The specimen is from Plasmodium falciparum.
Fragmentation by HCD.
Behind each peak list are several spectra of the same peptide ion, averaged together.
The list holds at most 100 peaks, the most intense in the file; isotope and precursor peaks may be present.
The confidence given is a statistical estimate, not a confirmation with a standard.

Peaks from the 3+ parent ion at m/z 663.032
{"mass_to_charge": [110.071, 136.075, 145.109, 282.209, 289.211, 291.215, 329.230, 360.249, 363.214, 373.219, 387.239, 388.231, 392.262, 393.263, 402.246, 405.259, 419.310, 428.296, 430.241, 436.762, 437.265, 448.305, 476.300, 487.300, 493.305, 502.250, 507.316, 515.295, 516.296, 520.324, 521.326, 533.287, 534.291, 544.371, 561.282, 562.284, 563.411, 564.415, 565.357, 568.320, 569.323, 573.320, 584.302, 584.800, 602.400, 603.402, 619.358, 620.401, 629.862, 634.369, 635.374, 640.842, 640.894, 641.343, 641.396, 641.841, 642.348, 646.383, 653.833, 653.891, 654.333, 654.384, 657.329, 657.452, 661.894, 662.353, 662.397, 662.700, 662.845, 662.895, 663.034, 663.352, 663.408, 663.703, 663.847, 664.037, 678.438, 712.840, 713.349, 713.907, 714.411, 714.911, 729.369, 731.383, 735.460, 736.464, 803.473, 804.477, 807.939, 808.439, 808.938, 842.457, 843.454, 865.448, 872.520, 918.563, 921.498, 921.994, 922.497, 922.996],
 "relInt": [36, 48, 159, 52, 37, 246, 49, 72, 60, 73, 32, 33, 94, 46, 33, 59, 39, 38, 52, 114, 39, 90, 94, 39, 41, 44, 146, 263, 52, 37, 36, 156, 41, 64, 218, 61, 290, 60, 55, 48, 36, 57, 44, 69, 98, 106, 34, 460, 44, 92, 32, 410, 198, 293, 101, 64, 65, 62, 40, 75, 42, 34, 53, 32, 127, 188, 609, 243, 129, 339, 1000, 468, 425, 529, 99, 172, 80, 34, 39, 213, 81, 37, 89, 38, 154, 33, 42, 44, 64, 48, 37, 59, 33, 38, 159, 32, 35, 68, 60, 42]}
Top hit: [iTRAQ4plex]-LDGMPALC[Carbamidomethyl]IHGDK[iTRAQ4plex]K[iTRAQ4plex]
Reliability: 99%
Could also be: none
Chemical formula: C78[13C]9H147N22[15N]3O23S2
Share of listed intensity explained: 34%
Residues whose order the peaks leave open: P5-A6
Ions assigned:
  110.071 imm. H
  145.109 tag ion
  282.209 y2 2+
  291.215 y1
  373.219 b2
  402.246 a3
  430.241 b3
  436.762 y5 2+
  437.265 y5 2+ isotope
  493.305 y6 2+
  533.287 a4
  534.291 a4 isotope
  561.282 b4
  562.284 b4 isotope
  563.411 y2
  564.415 y2 isotope
  573.320 y7 2+
  629.862 y8 2+
  663.034 precursor 3+
  678.438 y3
  712.840 b12 2+
  713.349 b12 2+ isotope
  713.907 y10 2+
  714.411 y10 2+ isotope
  714.911 y10 2+ 2nd isotope
  729.369 b6
  735.460 y4
  736.464 y4 isotope
  807.939 y12 2+
  808.439 y12 2+ isotope
  808.938 y12 2+ 2nd isotope
  842.457 b7
  843.454 b7 isotope
  865.448 y13 2+
  872.520 y5